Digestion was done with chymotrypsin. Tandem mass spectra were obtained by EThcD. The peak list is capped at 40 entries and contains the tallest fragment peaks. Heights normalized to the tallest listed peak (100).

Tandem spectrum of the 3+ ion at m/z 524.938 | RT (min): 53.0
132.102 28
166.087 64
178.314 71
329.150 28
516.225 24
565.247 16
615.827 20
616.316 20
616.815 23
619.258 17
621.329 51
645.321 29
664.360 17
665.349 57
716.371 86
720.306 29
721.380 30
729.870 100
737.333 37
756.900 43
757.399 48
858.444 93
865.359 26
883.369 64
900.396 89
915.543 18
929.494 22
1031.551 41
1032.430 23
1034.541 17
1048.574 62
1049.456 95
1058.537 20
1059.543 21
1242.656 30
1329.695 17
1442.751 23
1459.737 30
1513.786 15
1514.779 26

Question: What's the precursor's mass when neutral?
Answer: Result 1571.792 Da; calc: (m/z − 1.00728) × 3.

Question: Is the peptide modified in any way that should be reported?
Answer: Nope.

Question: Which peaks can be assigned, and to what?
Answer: 132.102 is y1 +L; 615.827 is y11 2+; 716.371 is z6; 929.494 is z8 +RG; 1058.537 is z9 +E; 664.360 is z12 2+ +IVG; 721.380 is z13 2+ +N; 645.321 is c6; 858.444 is c8 +RG; 1242.656 is c11 +RLD; 1329.695 is c12 +S; 665.349 is c12 2+; 729.870 is c13 2+ +E; 1059.543 is z9+H

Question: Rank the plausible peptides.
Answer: DNIVGERGRLDSEL (99%)

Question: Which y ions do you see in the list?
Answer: y1 and y11.

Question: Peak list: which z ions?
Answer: z6, z8, z9, z12 and z13.